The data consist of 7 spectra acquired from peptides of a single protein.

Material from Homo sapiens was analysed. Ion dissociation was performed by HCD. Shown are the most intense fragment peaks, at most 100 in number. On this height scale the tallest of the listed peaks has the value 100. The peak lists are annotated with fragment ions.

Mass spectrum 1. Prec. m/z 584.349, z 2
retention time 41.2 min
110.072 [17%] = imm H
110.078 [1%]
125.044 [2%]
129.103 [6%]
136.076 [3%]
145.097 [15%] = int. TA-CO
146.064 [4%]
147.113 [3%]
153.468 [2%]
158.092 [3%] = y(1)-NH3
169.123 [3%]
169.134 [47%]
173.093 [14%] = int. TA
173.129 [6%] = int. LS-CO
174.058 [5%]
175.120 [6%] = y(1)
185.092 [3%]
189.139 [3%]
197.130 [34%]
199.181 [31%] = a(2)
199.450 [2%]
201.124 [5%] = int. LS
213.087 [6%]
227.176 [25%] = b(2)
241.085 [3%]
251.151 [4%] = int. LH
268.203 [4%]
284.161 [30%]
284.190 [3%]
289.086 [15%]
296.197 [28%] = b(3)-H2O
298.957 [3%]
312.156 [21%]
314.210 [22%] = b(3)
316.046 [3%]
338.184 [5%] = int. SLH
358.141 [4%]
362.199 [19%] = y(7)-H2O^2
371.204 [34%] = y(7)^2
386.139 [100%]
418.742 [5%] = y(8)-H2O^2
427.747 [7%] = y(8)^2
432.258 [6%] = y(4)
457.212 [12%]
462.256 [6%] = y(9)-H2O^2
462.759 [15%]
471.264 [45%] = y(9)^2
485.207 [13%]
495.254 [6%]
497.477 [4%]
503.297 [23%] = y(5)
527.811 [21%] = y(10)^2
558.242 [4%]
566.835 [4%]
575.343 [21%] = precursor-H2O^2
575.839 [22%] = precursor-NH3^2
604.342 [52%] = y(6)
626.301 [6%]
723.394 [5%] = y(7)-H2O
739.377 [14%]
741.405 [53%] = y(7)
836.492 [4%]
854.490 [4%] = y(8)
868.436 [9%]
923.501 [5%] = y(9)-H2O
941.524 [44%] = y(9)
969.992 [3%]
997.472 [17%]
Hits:
  LLSLHTASGLR, probability 99%

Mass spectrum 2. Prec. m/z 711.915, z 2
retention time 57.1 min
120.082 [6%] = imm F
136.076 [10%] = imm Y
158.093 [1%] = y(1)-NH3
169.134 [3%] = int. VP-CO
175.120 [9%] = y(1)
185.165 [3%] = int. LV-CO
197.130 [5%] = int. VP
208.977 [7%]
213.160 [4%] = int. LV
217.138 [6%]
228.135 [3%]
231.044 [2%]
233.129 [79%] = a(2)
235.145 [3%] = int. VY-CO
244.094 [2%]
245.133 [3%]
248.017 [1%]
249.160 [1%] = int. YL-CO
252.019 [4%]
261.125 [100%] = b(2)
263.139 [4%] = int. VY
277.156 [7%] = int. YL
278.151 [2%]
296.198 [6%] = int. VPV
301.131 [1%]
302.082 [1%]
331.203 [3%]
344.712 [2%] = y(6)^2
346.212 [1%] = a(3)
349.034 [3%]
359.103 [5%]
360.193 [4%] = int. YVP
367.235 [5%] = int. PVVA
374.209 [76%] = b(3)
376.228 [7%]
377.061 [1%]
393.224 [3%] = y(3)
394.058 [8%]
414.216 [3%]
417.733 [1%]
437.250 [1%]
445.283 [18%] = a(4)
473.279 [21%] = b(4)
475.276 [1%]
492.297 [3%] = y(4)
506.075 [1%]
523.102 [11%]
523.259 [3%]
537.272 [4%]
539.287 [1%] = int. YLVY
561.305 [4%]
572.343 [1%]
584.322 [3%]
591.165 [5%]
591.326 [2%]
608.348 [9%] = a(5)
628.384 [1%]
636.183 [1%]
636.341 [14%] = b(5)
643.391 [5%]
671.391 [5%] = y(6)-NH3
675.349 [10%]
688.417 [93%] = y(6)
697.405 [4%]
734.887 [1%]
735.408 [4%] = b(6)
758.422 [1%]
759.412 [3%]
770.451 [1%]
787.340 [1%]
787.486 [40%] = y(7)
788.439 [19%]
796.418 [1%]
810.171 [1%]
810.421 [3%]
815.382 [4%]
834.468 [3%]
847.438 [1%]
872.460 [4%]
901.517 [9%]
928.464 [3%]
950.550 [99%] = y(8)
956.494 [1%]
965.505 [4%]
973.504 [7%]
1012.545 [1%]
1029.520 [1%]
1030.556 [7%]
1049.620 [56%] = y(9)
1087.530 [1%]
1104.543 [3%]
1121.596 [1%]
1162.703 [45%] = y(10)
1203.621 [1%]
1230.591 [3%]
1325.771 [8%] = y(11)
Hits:
  PYLVYVPVVAFR, probability 99%

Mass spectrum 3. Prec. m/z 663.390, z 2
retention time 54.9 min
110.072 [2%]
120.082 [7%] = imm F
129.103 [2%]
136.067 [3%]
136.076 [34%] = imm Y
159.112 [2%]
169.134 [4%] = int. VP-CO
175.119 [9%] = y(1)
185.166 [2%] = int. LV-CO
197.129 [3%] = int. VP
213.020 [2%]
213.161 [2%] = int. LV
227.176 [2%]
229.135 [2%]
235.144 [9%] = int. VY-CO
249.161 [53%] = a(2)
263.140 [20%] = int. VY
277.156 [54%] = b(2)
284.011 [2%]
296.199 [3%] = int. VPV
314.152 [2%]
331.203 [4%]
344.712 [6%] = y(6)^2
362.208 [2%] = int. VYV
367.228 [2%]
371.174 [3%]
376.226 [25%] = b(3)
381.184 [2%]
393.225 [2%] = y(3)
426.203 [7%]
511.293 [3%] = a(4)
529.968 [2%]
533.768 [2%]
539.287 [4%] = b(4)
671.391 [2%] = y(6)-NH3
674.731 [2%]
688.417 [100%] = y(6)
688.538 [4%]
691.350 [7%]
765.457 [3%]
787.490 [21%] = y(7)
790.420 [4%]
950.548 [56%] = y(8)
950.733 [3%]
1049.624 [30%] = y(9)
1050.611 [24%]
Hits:
  YLVYVPVVAFR, probability 99%

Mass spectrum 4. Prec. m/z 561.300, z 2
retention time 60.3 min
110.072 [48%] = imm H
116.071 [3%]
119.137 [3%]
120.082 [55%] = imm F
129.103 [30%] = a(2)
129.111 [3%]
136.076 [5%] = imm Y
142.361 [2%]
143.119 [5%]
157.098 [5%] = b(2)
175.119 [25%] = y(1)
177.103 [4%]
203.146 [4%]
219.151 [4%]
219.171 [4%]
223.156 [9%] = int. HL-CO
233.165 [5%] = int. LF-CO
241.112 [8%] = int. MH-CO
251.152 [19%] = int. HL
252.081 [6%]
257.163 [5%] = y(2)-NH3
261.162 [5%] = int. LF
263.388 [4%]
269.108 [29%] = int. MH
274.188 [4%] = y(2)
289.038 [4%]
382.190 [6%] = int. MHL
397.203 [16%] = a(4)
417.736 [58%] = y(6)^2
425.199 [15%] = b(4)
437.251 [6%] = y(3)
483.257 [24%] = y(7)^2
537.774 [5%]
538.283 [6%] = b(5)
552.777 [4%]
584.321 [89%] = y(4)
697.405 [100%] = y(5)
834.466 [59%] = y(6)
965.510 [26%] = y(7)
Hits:
  GVMHLFYVR, probability 99%

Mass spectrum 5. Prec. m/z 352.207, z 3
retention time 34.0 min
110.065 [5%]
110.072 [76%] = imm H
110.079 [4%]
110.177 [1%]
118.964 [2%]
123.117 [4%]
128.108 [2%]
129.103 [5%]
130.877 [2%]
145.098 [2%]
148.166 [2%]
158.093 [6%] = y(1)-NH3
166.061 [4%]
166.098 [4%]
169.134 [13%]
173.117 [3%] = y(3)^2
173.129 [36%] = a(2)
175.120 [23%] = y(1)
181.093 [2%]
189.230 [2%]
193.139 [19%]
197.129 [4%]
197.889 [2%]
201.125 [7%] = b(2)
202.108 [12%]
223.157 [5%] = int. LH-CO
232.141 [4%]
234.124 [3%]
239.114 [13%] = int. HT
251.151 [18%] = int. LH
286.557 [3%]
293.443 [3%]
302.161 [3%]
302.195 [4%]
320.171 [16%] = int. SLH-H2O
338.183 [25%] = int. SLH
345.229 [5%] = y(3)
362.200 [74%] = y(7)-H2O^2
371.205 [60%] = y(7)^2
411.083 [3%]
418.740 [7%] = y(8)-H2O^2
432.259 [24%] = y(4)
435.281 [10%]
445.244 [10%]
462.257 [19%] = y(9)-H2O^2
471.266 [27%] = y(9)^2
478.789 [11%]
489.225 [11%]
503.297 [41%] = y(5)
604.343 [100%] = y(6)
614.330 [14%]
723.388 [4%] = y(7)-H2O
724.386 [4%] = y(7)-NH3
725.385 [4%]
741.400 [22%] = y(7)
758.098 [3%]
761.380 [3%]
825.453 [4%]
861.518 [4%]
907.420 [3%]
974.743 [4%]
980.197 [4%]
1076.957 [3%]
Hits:
  LSLHTASGLR, probability 99%

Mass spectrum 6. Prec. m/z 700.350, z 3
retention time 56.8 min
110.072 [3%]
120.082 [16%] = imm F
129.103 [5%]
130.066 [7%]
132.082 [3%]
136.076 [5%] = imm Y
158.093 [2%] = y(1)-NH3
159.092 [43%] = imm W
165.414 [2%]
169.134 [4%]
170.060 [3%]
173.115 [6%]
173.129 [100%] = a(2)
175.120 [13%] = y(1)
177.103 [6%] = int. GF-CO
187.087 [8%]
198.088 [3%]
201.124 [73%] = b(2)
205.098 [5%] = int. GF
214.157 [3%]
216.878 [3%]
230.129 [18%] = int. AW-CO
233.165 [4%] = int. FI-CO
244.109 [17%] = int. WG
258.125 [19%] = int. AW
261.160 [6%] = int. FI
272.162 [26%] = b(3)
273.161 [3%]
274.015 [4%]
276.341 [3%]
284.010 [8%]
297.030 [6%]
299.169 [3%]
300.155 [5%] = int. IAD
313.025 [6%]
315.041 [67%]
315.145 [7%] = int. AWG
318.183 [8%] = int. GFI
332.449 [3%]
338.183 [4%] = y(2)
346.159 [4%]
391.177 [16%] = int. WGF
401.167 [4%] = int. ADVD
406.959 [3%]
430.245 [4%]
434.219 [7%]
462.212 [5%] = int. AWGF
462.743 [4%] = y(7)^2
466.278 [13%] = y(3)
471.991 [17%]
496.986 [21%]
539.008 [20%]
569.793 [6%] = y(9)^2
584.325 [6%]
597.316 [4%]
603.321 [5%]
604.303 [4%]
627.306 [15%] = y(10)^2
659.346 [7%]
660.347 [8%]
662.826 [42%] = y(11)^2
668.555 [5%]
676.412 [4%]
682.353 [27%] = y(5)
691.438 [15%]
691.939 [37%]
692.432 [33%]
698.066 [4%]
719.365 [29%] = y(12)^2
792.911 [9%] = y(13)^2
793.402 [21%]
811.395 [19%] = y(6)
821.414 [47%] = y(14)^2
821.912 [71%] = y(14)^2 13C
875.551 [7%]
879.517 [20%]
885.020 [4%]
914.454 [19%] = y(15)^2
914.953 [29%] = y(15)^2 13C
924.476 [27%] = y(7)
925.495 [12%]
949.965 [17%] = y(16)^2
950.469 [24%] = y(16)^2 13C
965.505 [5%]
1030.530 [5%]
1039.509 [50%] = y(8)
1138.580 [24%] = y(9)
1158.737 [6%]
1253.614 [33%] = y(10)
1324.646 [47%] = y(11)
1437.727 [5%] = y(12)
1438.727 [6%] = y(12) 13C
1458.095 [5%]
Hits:
  SLAWGFIADVDLESEKYR, probability 90%

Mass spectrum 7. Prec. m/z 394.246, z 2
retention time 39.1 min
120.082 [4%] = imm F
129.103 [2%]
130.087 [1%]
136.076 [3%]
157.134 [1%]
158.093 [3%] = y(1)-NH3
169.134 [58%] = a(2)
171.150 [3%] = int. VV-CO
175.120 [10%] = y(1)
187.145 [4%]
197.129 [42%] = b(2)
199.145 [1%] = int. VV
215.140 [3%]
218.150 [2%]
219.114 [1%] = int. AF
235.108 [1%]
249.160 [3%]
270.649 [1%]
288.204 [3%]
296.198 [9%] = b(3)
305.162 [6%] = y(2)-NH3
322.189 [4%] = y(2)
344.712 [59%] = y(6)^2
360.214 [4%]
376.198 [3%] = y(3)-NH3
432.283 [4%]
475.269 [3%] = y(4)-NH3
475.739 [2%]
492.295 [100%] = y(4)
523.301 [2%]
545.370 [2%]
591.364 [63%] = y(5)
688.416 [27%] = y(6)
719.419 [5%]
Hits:
  VPVVAFR, probability 99%

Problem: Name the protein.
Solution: Sphingosine kinase 1 (SPHK1, Q9NYA1).

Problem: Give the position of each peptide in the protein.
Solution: LLSLHTASGLR (152-162), LSLHTASGLR (153-162), SLAWGFIADVDLESEKYR (168-185), GVMHLFYVR (283-291), PYLVYVPVVAFR (317-328), YLVYVPVVAFR (318-328), VPVVAFR (322-328).

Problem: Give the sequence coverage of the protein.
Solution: 50 of its 384 residues (13%).